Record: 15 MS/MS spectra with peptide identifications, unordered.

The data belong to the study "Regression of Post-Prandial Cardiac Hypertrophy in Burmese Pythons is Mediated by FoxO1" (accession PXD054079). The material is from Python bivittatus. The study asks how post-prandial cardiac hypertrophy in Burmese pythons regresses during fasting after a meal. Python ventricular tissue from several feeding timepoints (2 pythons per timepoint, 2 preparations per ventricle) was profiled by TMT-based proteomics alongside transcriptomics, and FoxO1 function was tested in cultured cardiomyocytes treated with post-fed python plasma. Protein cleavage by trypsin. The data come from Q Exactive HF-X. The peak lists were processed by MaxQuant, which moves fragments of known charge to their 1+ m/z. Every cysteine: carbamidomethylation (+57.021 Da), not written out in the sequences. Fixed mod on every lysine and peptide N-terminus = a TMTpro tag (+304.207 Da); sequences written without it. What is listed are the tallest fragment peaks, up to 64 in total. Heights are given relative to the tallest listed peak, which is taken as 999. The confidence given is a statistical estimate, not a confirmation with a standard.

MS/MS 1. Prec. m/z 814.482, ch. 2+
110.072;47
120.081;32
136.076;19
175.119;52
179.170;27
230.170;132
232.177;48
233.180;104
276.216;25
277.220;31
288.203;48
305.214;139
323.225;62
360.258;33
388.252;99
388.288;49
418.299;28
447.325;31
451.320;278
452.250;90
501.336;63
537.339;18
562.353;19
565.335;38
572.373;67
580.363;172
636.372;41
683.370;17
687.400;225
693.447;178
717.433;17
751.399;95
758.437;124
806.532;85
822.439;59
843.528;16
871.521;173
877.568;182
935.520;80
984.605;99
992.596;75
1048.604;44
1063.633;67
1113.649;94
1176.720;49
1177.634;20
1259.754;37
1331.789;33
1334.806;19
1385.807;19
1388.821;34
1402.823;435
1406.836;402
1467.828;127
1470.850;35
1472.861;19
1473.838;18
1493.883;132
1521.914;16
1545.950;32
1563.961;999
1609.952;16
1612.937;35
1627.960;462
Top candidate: M[+15.9949]LADALLEK
Probability correct: 0.99
Residues whose order the peaks leave open: none
What each peak is:
whole tag: 305.214
y1: 451.320
b1: 452.250
b2-CH4SO: 501.336
a2: 537.339
y2-H2O: 562.353
b2: 565.335
b3-CH4SO: 572.373
y2: 580.363
b3: 636.372
b4-CH4SO: 687.400
y3: 693.447
b4: 751.399
b5-CH4SO: 758.437
y4: 806.532
b5: 822.439
b6-CH4SO: 871.521
y5: 877.568
b6: 935.520
b7-CH4SO: 984.605
y6: 992.596
b7: 1048.604
y7: 1063.633
b8-CH4SO: 1113.649
y8: 1176.720
precursor: 1627.960

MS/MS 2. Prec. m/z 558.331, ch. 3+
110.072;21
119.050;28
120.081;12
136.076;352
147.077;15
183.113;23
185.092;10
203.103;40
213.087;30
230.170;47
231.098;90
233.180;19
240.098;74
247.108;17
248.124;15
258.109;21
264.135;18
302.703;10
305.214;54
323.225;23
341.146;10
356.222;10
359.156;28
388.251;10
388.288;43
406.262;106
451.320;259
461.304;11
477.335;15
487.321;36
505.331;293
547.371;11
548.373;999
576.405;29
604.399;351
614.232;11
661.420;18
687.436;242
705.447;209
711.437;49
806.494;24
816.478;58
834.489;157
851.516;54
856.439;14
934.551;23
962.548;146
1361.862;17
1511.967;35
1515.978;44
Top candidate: TVVTEQYPK
Probability correct: 0.99
Residues whose order the peaks leave open: none
What each peak is:
immonium Y: 136.076
internal-TE-CO: 203.103
internal-TE-H2O: 213.087
internal-TE: 231.098
internal-EQ-H2O: 240.098
internal-EQ: 258.109
whole tag: 305.214
internal-TEQ-H2O: 341.146
y3(2+): 356.222
internal-TEQ: 359.156
b1: 406.262
y1: 451.320
a2: 477.335
b2-H2O: 487.321
b2: 505.331
y2: 548.373
a3: 576.405
b3: 604.399
b4-H2O: 687.436
b4: 705.447
y3: 711.437
a5: 806.494
b5-H2O: 816.478
b5: 834.489
a6: 934.551
b6: 962.548

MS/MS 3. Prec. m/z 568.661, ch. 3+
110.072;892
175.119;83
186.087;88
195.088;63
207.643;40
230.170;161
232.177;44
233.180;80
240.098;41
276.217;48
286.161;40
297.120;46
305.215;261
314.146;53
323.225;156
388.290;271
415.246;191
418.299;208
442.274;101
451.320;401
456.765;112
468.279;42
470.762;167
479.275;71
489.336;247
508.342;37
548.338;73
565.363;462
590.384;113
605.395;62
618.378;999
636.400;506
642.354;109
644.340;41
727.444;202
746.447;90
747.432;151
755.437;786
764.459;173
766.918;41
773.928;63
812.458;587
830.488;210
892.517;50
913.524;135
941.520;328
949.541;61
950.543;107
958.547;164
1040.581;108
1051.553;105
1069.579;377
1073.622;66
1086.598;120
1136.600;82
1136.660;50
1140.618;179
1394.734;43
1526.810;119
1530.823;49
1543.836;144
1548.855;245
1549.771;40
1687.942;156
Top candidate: LAEHGQQANK
Probability correct: 0.99
Residues whose order the peaks leave open: none
What each peak is:
immonium H: 110.072
internal-GQ: 186.087
internal-HG: 195.088
whole tag: 305.215
internal-GQQ: 314.146
b1: 418.299
y1: 451.320
b6(2+): 470.762
b2: 489.336
y2-NH3: 548.338
y2: 565.363
a3: 590.384
b3: 618.378
y3: 636.400
a4: 727.444
y4-H2O: 746.447
y4-NH3: 747.432
b4: 755.437
y4: 764.459
b5: 812.458
y5: 892.517
y6: 949.541
b7-NH3: 1051.553
y7-NH3: 1069.579
y7: 1086.598

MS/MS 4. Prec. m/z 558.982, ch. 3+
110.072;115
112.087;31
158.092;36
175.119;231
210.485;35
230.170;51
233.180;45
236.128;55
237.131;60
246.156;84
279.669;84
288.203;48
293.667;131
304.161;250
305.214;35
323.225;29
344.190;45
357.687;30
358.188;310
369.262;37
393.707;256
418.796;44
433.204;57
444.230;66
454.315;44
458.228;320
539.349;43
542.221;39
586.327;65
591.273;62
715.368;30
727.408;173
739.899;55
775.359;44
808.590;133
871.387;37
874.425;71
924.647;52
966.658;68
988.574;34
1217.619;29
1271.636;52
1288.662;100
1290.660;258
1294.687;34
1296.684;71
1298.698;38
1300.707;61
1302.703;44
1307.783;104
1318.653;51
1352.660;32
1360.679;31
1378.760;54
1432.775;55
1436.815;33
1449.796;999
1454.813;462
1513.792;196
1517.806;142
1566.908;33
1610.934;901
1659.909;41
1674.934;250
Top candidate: KVASM[+15.9949]TEER
Probability correct: 0.90
Residues whose order the peaks leave open: S4-T6
What each peak is:
immonium R-NH3: 112.087
y1-NH3: 158.092
y1: 175.119
y2: 304.161
whole tag: 305.214
b1(2+): 369.262
b2(2+): 418.796
y3: 433.204
b3(2+): 454.315
y7-CH4SO: 775.359
a2: 808.590
y8-CH4SO: 874.425
b7-CH4SO: 1307.783
b8-CH4SO: 1436.815
precursor: 1674.934

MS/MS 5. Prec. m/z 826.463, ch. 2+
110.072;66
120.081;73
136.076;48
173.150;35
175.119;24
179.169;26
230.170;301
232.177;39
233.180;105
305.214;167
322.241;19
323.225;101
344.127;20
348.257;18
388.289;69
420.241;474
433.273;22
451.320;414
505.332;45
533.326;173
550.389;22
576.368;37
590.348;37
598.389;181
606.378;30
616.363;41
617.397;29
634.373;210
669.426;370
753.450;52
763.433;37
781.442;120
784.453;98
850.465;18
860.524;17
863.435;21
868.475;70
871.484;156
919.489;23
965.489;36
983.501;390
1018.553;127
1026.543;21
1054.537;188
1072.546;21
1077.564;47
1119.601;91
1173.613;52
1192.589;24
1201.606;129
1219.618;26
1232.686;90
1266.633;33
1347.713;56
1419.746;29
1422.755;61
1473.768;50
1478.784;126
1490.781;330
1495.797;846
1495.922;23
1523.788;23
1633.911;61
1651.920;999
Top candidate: DLTFSDAFK
Probability correct: 0.99
Residues whose order the peaks leave open: none
What each peak is:
immonium F: 120.081
whole tag: 305.214
b1: 420.241
y1: 451.320
a2: 505.332
b2: 533.326
y2: 598.389
a3: 606.378
b3-H2O: 616.363
b3: 634.373
y3: 669.426
a4: 753.450
b4-H2O: 763.433
b4: 781.442
y4: 784.453
b5-H2O: 850.465
b5: 868.475
y5: 871.484
b6-H2O: 965.489
b6: 983.501
y6: 1018.553
a7: 1026.543
b7: 1054.537
y7: 1119.601
a8: 1173.613
b8: 1201.606
y8: 1232.686
precursor: 1651.920

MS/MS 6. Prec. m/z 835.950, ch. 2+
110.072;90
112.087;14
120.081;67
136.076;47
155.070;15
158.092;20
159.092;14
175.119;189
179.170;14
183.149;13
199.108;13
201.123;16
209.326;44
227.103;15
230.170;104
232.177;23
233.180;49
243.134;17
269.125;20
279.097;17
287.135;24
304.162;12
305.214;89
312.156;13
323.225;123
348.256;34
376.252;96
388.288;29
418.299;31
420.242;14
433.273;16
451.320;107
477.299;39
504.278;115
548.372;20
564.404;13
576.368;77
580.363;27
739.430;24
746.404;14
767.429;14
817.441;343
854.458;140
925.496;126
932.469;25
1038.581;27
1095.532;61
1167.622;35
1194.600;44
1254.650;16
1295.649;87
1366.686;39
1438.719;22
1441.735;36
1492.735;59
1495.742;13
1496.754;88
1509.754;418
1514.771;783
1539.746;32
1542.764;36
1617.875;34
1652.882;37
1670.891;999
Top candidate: ATVYDALESLER
Probability correct: 0.99
Residues whose order the peaks leave open: none
What each peak is:
immonium R-NH3: 112.087
immonium Y: 136.076
y1-NH3: 158.092
y1: 175.119
y2-NH3: 287.135
y2: 304.162
whole tag: 305.214
a1: 348.256
b1: 376.252
b2: 477.299
y4: 504.278
a3: 548.372
b3: 576.368
b4: 739.430
y6: 746.404
y7: 817.441
b5: 854.458
b6: 925.496
y8: 932.469
b7: 1038.581
y9: 1095.532
b8: 1167.622
y10: 1194.600
b9: 1254.650
y11: 1295.649
precursor: 1670.891

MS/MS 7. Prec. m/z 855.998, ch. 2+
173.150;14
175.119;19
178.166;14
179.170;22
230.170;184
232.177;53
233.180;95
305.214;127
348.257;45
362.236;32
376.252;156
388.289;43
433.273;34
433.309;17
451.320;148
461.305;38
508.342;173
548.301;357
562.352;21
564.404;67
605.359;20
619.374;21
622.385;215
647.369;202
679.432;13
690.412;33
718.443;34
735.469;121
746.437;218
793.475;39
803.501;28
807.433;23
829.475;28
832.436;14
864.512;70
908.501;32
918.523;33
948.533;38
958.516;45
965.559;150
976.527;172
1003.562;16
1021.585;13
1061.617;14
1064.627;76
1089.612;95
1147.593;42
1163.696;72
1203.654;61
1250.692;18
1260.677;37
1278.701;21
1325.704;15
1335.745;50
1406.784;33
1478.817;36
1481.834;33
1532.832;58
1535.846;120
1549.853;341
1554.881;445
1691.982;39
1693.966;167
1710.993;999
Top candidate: AGDVVTEINGK
Probability correct: 0.99
Residues whose order the peaks leave open: none
What each peak is:
whole tag: 305.214
a1: 348.257
b1: 376.252
b2: 433.273
y1-H2O: 433.309
y1: 451.320
y2: 508.342
b3: 548.301
y3-NH3: 605.359
a4: 619.374
y3: 622.385
b4: 647.369
y4-NH3: 718.443
y4: 735.469
b5: 746.437
b6-H2O: 829.475
y5: 864.512
y6-NH3: 948.533
b7-H2O: 958.516
y6: 965.559
b7: 976.527
a8: 1061.617
y7: 1064.627
b8: 1089.612
y8: 1163.696
b9: 1203.654
b10: 1260.677
y10: 1335.745
precursor: 1710.993

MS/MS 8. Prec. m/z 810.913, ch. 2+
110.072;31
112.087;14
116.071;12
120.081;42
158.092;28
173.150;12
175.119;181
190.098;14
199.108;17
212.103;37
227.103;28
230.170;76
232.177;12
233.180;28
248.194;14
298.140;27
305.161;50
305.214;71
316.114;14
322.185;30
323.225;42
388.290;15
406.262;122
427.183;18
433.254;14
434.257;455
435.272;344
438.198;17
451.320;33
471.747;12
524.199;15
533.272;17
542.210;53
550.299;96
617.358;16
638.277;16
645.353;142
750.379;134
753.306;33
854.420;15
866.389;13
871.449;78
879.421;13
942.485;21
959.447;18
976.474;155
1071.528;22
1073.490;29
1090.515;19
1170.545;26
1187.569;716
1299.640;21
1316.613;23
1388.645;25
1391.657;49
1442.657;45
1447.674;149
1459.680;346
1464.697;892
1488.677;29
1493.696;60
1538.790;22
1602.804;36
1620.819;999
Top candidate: EPNPEAEDLFR
Probability correct: 0.99
Residues whose order the peaks leave open: none
What each peak is:
immonium R-NH3: 112.087
immonium F: 120.081
y1-NH3: 158.092
y1: 175.119
internal-PE-CO: 199.108
internal-PN: 212.103
internal-PE: 227.103
internal-PEA: 298.140
y2-NH3: 305.161
whole tag: 305.214
internal-AED: 316.114
y2: 322.185
a1: 406.262
internal-PEAE: 427.183
b1: 434.257
y3: 435.272
internal-PNPE: 438.198
y4-NH3: 533.272
internal-PEAED: 542.210
y4: 550.299
a3: 617.358
internal-PNPEAE: 638.277
b3: 645.353
y6: 750.379
b5-NH3: 854.420
b5: 871.449
y7: 879.421
b6: 942.485
y8-NH3: 959.447
y8: 976.474
b7: 1071.528
y9-NH3: 1073.490
y9: 1090.515
y10-NH3: 1170.545
y10: 1187.569
b9: 1299.640
precursor: 1620.819

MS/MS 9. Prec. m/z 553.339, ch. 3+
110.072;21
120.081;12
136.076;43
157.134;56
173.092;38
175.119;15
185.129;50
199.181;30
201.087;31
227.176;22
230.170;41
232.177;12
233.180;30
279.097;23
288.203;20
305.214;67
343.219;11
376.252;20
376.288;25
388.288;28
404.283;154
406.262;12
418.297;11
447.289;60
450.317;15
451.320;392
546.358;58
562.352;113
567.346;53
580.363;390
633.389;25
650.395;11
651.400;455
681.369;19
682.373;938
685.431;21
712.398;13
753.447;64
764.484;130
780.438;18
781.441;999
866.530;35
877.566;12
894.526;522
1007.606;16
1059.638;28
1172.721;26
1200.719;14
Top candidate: VYDVLLAEK
Probability correct: 0.99
Residues whose order the peaks leave open: none
What each peak is:
immonium Y: 136.076
internal-LA-CO: 157.134
internal-AE-CO: 173.092
internal-LA: 185.129
internal-LL-CO: 199.181
internal-AE: 201.087
internal-LL: 227.176
internal-YD: 279.097
whole tag: 305.214
a1: 376.288
b1: 404.283
y1: 451.320
y2-H2O: 562.352
b2: 567.346
y2: 580.363
y3-H2O: 633.389
y3: 651.400
b3: 682.373
a4: 753.447
y4: 764.484
b4: 781.441
a5: 866.530
y5: 877.566
b5: 894.526
b6: 1007.606

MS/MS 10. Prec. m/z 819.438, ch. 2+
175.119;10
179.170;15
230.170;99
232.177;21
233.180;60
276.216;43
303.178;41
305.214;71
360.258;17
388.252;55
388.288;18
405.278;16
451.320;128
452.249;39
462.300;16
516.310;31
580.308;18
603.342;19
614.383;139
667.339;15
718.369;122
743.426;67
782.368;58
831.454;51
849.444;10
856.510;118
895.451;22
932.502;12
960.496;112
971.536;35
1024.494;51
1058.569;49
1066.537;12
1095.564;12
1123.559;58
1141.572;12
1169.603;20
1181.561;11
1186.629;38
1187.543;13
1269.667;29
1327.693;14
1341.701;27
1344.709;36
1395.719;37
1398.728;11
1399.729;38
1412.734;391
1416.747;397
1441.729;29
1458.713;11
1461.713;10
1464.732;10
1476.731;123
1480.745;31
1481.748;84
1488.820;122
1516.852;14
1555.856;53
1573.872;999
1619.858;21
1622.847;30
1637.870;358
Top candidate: M[+15.9949]QSDLEYK
Probability correct: 0.99
Residues whose order the peaks leave open: none
What each peak is:
whole tag: 305.214
y1: 451.320
b1: 452.249
b2-CH4SO: 516.310
b2: 580.308
b3-CH4SO: 603.342
y2: 614.383
b3: 667.339
b4-CH4SO: 718.369
y3: 743.426
b4: 782.368
b5-CH4SO: 831.454
y4: 856.510
b5: 895.451
b6-CH4SO: 960.496
y5: 971.536
b6: 1024.494
y6: 1058.569
b7-CH4SO: 1123.559
y7-NH3: 1169.603
y7: 1186.629
precursor: 1637.870

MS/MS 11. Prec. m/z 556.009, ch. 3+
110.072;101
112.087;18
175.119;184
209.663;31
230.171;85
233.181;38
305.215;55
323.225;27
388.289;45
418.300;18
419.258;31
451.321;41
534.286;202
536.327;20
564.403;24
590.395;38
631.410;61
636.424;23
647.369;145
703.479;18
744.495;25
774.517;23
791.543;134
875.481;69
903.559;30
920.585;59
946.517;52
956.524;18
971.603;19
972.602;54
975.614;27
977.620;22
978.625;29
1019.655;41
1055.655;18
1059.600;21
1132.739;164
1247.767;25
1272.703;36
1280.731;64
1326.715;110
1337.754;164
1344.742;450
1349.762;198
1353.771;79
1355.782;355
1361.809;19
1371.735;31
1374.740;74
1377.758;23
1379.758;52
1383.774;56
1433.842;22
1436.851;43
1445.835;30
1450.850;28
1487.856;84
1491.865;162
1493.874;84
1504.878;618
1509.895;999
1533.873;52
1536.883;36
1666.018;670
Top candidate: NDLVEALKR
Probability correct: 0.99
Residues whose order the peaks leave open: none
What each peak is:
immonium R-NH3: 112.087
y1: 175.119
whole tag: 305.215
b1: 419.258
b2: 534.286
y2-NH3: 590.395
b3: 647.369
y3-NH3: 703.479
y4-NH3: 774.517
y4: 791.543
b5: 875.481
y5-NH3: 903.559
y5: 920.585
b6: 946.517
y6: 1019.655
b7: 1059.600
y7: 1132.739
y8: 1247.767
precursor: 1666.018

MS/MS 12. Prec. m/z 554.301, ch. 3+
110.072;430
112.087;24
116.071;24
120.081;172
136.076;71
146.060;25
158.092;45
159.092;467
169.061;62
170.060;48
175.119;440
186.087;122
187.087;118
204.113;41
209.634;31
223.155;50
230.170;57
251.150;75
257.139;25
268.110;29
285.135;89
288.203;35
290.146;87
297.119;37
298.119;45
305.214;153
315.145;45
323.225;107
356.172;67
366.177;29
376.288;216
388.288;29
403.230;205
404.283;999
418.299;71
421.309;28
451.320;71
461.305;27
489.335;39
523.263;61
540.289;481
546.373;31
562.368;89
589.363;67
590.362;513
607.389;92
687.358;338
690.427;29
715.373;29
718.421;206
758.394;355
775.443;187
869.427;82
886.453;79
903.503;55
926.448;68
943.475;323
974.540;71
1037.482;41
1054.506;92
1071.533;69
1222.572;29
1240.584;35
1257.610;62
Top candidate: VWQGQAFHLDR
Probability correct: 0.99
Residues whose order the peaks leave open: none
What each peak is:
immonium H: 110.072
immonium R-NH3: 112.087
immonium F: 120.081
y1-NH3: 158.092
immonium W: 159.092
y1: 175.119
internal-QG: 186.087
internal-HL-CO: 223.155
internal-HL: 251.150
internal-FH-CO: 257.139
internal-FH: 285.135
y2: 290.146
whole tag: 305.214
internal-WQ: 315.145
internal-AFH: 356.172
internal-HLD: 366.177
a1: 376.288
y3: 403.230
b1: 404.283
y4-NH3: 523.263
y4: 540.289
a2: 562.368
b2: 590.362
y5: 687.358
a3: 690.427
b3: 718.421
y6: 758.394
b4: 775.443
y7-NH3: 869.427
y7: 886.453
b5: 903.503
y8-NH3: 926.448
y8: 943.475
b6: 974.540
y9-NH3: 1054.506
y9: 1071.533
y10-NH3: 1240.584
y10: 1257.610

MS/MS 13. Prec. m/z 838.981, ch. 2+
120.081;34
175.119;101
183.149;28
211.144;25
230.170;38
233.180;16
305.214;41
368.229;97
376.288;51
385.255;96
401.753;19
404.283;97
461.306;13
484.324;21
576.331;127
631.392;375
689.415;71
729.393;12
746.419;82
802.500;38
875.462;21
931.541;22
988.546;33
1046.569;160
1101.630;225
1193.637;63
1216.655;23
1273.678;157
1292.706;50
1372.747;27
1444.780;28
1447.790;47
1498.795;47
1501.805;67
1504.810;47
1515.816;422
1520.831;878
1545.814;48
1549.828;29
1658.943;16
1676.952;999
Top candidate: VGDILEDFVPIR
Probability correct: 0.99
Residues whose order the peaks leave open: P10-I11
What each peak is:
immonium F: 120.081
y1: 175.119
internal-PI-CO: 183.149
internal-PI: 211.144
whole tag: 305.214
y3-NH3: 368.229
a1: 376.288
y3: 385.255
b1: 404.283
b2: 461.306
y4: 484.324
b3: 576.331
y5: 631.392
b4: 689.415
y6-NH3: 729.393
y6: 746.419
b5: 802.500
y7: 875.462
b6: 931.541
y8: 988.546
b7: 1046.569
y9: 1101.630
b8: 1193.637
y10: 1216.655
y11: 1273.678
b9: 1292.706
precursor: 1676.952

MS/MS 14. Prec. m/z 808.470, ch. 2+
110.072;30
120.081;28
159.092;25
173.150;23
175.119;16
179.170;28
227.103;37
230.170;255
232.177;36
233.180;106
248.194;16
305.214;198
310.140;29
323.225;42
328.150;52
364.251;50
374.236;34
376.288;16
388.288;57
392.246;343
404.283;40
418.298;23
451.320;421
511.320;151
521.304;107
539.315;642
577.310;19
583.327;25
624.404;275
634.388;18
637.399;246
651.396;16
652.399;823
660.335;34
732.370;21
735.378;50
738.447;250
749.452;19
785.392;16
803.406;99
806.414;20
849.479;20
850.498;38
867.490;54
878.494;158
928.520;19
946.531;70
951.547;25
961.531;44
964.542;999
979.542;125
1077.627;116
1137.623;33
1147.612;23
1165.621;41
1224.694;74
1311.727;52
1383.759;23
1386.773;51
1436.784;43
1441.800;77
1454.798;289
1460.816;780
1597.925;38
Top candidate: SFLPETWK
Probability correct: 0.99
Residues whose order the peaks leave open: none
What each peak is:
immonium F: 120.081
immonium W: 159.092
internal-PE: 227.103
whole tag: 305.214
internal-PET-H2O: 310.140
internal-PET: 328.150
a1: 364.251
b1: 392.246
y1: 451.320
a2: 511.320
b2-H2O: 521.304
b2: 539.315
a3: 624.404
b3-H2O: 634.388
y2: 637.399
b3: 652.399
y3: 738.447
b4: 749.452
y4-H2O: 849.479
a5: 850.498
y4: 867.490
b5: 878.494
y5-H2O: 946.531
a6: 951.547
b6-H2O: 961.531
y5: 964.542
b6: 979.542
y6: 1077.627
a7: 1137.623
b7-H2O: 1147.612
b7: 1165.621
y7: 1224.694

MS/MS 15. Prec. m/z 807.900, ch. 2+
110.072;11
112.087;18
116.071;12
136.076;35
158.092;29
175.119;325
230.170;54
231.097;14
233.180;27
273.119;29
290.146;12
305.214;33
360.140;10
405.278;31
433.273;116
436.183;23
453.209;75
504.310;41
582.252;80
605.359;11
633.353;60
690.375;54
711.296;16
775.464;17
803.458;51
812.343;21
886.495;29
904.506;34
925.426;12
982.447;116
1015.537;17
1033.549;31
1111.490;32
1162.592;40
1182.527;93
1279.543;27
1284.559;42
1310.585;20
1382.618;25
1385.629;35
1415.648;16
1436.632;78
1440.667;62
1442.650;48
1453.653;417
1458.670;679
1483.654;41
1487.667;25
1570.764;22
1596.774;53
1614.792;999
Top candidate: QAEGLTEEYDR
Probability correct: 0.99
Residues whose order the peaks leave open: none
What each peak is:
immonium R-NH3: 112.087
immonium Y: 136.076
y1-NH3: 158.092
y1: 175.119
y2-NH3: 273.119
y2: 290.146
whole tag: 305.214
internal-TEE: 360.140
a1: 405.278
b1: 433.273
y3-NH3: 436.183
y3: 453.209
b2: 504.310
y4: 582.252
a3: 605.359
b3: 633.353
b4: 690.375
y5: 711.296
a5: 775.464
b5: 803.458
y6: 812.343
b6-H2O: 886.495
b6: 904.506
y7: 925.426
y8: 982.447
b7-H2O: 1015.537
b7: 1033.549
y9: 1111.490
b8: 1162.592
y10: 1182.527
precursor: 1614.792